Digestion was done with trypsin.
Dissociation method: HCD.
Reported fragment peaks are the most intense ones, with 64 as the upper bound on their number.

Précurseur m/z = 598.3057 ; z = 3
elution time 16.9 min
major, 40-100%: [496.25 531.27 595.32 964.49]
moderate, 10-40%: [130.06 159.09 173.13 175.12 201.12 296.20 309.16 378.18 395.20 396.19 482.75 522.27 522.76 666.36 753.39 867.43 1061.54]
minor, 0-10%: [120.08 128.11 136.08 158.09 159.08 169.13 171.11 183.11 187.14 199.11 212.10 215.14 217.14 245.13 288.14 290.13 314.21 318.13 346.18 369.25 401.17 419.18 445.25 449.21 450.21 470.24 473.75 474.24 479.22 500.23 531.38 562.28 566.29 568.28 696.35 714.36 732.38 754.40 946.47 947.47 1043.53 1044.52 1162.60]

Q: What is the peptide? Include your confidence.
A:
1) VTIMWTPPNSAVTGYR	99%

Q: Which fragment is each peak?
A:
m/z 175.12: y1
m/z 395.20: y3
m/z 496.25: y4
m/z 595.32: y5
m/z 666.36: y6
m/z 753.39: y7
m/z 867.43: y8
m/z 964.49: y9
m/z 482.75: y9++
m/z 1061.54: y10
m/z 531.27: y10++
m/z 201.12: b2
m/z 314.21: b3
m/z 445.25: b4
m/z 732.38: b6
m/z 158.09: y1-NH3
m/z 378.18: y3-NH3
m/z 479.22: y4-NH3
m/z 946.47: y9-H2O
m/z 947.47: y9-NH3
m/z 1043.53: y10-H2O
m/z 1044.52: y10-NH3
m/z 522.27: y10-H2O++
m/z 522.76: y10-NH3++
m/z 183.11: b2-H2O
m/z 296.20: b3-H2O
m/z 173.13: a2
m/z 159.08: int(SA)
m/z 171.11: int(AV)
m/z 187.14: int(TI-CO)
m/z 199.11: int(TP)
m/z 212.10: int(PN)
m/z 215.14: int(TI)
m/z 217.14: int(IM-CO)
m/z 245.13: int(IM)
m/z 288.14: int(WT)
m/z 290.13: int(MW-CO)
m/z 309.16: int(PPN)
m/z 318.13: int(MW)
m/z 346.18: int(TIM)
m/z 396.19: int(PPNS)
m/z 401.17: int(MWT-H2O)
m/z 419.18: int(MWT)
m/z 136.08: imm(Y)
m/z 159.09: imm(W)

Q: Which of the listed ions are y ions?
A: y1, y3, y4, y5, y6, y7, y8, y9 and y10.

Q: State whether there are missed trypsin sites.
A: Missed cleavages: none.

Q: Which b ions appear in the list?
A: b2, b3, b4 and b6.